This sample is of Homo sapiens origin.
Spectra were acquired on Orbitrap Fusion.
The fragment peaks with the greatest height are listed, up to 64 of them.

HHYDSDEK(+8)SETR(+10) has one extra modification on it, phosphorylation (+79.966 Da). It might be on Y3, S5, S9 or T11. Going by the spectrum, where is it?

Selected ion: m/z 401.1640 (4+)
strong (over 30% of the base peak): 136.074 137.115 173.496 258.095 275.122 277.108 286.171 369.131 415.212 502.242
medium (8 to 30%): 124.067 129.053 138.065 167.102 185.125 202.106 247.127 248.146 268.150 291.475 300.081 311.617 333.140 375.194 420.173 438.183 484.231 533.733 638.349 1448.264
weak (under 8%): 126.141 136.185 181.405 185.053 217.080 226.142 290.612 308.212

It is on S5, making the peptide HHYDS(ph)DEK(+8)SETR(+10). The site that agrees with b4 2+ at 277.108 and b3 at 438.183 is S5 and not Y3. y4 at 502.242 and y5 at 638.349 can be explained by S5 but not by S9. S5 fits y2 at 286.171, y3 at 415.212 and y4 at 502.242; the alternative, T11, fails to.

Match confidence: very high
Peaks accounted for: 185.13 -> y1, 286.17 -> y2, 415.21 -> y3, 502.24 -> y4, 638.35 -> y5, 275.12 -> b2, 138.07 -> b2 2+, 438.18 -> b3, 277.11 -> b4 2+, 484.23 -> y4-H2O, 375.19 -> y6-H2O 2+, 533.73 -> y9-H3PO4 2+, 420.17 -> b3-H2O, 311.62 -> b5-H3PO4 2+, 369.13 -> b6-H3PO4 2+, 247.13 -> a2, 217.08 -> int SE, 136.07 -> Imm-Y